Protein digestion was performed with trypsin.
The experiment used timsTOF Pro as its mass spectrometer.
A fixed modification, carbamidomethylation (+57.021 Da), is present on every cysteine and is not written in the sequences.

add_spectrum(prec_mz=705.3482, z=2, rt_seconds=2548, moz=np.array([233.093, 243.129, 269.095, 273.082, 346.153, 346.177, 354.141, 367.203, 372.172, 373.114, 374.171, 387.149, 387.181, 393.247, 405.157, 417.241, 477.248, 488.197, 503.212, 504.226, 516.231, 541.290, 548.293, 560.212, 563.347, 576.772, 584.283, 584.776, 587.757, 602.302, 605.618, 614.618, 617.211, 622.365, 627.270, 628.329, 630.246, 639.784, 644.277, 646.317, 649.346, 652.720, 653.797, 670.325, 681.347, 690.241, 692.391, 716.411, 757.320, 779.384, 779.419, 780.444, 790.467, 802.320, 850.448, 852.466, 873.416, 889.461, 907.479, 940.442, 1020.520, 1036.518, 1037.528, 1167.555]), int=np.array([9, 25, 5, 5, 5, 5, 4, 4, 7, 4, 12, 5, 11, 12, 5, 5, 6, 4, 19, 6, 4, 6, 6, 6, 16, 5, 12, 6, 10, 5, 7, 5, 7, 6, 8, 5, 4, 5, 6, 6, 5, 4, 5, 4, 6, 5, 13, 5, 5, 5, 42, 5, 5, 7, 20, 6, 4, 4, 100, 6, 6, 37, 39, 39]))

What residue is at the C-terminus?
Lysine (K)

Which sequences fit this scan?
LEMEGASEGLFVK
Probability: 99%
Other contenders: none in contention

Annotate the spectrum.
ion	m/z
y3	393.247
y5	563.347
y6	692.391
y7	779.419
y9	907.479
y10	1036.518
y11	1167.555
y11^2	584.283
b2	243.129
b3	374.171
b4	503.212
y9-H2O	889.461
a3	346.177
SEGL internal	387.181
y10 M+1	1037.528

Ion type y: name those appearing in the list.
y3, y5, y6, y7, y9, y10 and y11.

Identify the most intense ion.
m/z 907.479 corresponds to y9, i.e. the last 9 residues (GASEGLFVK), charge 1+.

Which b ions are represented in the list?
b2, b3 and b4.